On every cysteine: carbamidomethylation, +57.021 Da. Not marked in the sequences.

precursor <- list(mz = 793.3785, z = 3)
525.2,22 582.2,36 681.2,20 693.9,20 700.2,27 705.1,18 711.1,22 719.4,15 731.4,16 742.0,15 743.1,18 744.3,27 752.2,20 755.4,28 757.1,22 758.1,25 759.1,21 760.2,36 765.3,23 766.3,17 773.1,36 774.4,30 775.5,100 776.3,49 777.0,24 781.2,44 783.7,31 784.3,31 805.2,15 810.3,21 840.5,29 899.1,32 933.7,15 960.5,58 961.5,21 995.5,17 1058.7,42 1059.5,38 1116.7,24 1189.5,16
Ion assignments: y5 525.2 | y6 582.2 | y7 681.2 | y8 810.3 | y15++ 781.2 | y18++ 960.5 | y20++ 1058.7 | b6 719.4 | b16++ 899.1 | b21++ 1116.7 | b15-H2O++ 840.5 | y11 or b11 1189.5
Putative peptide: DFPVPYVNSAVEYSEVGGGYTK (fairly confident)
Elemental formula: C109H156N24O36
Theoretical neutral mass: 2377.1114 Da
Precursor mass error: +1.0 ppm
Intensity explained: 32%
Bond coverage: 9 of 21
Precursor neutral mass: 2377.114 Da

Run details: Enzyme used for proteolysis: trypsin. Precursor fragmentation: CID. Fragment masses are of low resolution, good to about 0.5 m/z.